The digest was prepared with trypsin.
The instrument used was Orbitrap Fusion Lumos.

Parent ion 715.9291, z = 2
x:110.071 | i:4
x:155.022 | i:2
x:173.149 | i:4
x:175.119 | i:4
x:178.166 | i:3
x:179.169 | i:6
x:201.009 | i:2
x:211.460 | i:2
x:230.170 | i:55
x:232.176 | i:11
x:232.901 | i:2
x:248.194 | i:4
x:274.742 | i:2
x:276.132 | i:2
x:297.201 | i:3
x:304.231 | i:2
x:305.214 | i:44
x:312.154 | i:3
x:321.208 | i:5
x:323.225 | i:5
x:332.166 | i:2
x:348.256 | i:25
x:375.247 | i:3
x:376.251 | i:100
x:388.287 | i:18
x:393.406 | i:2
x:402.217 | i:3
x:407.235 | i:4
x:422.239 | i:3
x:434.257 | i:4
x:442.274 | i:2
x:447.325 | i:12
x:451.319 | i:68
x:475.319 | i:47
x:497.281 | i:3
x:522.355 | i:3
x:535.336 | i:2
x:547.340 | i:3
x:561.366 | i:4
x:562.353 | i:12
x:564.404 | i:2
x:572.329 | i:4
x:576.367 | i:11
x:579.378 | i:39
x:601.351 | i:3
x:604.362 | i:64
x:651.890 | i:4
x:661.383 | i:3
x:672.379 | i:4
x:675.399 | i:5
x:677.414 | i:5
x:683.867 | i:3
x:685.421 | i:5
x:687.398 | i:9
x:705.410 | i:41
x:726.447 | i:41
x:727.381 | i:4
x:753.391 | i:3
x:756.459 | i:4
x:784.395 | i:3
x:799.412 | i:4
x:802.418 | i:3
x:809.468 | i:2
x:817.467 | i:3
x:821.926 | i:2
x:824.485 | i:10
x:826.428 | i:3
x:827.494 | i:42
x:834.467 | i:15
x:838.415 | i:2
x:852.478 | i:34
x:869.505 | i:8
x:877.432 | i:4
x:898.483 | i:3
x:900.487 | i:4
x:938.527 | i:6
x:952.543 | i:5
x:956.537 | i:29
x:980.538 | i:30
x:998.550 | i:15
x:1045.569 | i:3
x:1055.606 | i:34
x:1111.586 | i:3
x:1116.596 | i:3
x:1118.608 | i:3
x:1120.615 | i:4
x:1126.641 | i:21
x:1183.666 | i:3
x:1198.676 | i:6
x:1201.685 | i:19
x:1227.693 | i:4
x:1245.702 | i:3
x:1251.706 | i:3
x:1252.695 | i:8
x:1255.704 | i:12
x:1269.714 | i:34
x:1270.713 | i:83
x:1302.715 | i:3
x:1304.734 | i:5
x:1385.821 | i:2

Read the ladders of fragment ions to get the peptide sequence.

Precursor at m/z 715.9291 and 2+, hence neutral mass 1429.844 Da.

y series (read from the C-terminus; start 19.018, water plus a proton):
y1 451.319: +432.301 = K(+304.21)
y2 579.378: +128.059 = Q
y3 726.447: +147.069 = F
y4 827.494: +101.047 = T
y5 956.537: +129.043 = E
y6 1055.606: +99.069 = V
MH+ minus the last y ion: 375.24 = A with the terminal +304.21

Start at 1.007 (a proton) and follow the b series from the N-terminus:
b1 376.251: +375.244 = A with the terminal +304.21
b2 475.319: +99.068 = V
b3 604.362: +129.043 = E
b4 705.410: +101.048 = T
b5 852.478: +147.068 = F
b6 980.538: +128.060 = Q
MH+ minus water minus the last b ion: 432.30 = K(+304.21)

It matches (+304.21)-AVETFQK(+304.21), which is 1429.843 Da by calculation.

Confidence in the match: 0.99
Interpreted peaks: 276.13 is internal FQ, 305.21 is intact tag, 348.26 is a1+, 376.25 is b1+, 447.33 is a2+, 451.32 is y1+, 475.32 is b2+, 561.37 is y2-H2O+, 562.35 is y2-NH3+, 576.37 is a3+, 579.38 is y2+, 604.36 is b3+, 677.41 is a4+, 687.40 is b4-H2O+, 705.41 is b4+, 726.45 is y3+, 824.49 is a5+, 827.49 is y4+, 834.47 is b5-H2O+, 852.48 is b5+, 938.53 is y5-H2O+, 952.54 is a6+, 956.54 is y5+, 980.54 is b6+, 1055.61 is y6+